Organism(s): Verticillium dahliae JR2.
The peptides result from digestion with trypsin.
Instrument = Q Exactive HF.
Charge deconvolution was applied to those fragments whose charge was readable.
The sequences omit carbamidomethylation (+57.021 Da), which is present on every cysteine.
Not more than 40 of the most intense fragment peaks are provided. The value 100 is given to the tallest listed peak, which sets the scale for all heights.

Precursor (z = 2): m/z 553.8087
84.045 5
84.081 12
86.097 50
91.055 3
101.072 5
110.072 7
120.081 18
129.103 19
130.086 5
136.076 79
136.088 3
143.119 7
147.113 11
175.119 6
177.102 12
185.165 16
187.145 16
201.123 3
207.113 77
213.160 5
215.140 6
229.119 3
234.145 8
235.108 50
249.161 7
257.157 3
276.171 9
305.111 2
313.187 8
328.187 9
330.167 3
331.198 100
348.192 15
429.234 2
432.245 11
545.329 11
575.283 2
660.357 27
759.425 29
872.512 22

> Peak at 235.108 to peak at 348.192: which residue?
The spacing of 113.084 matches leucine or isoleucine (L/I), whose residue mass is 113.084.

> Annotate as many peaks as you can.
| m/z | ion |
|---|---|
| 147.113 | y1 |
| 234.145 | y2 |
| 331.198 | y3 |
| 432.245 | y4 |
| 545.329 | y5 |
| 660.357 | y6 |
| 759.425 | y7 |
| 872.512 | y8 |
| 235.108 | b2 |
| 348.192 | b3 |
| 129.103 | y1-H2O |
| 130.086 | y1-NH3 |
| 313.187 | y3-H2O |
| 207.113 | a2 |
| 185.165 | internal LV-CO |
| 187.145 | internal LT-CO |
| 201.123 | internal DL-CO |
| 213.160 | internal LV |
| 215.140 | internal LT |
| 229.119 | internal DL |
| 328.187 | internal LVD |
| 330.167 | internal DLT |
| 429.234 | internal VDLT |
| 84.081 | imm. K-NH3 |
| 86.097 | imm. L/I |
| 136.076 | imm. Y |

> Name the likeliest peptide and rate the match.
1. AYLVDLTPSK (prob. 99%)

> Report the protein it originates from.
Large ribosomal subunit protein mL49 (BJF96_g6853, A0AA45AK69), residues 69 to 78 (shared; other genes: 1).

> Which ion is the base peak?
You are looking at y3 at m/z 331.198, which corresponds to the last 3 residues (PSK), charge 1+.

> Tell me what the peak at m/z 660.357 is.
mz=660.357; ion=y6; description=the last 6 residues (DLTPSK), charge 1+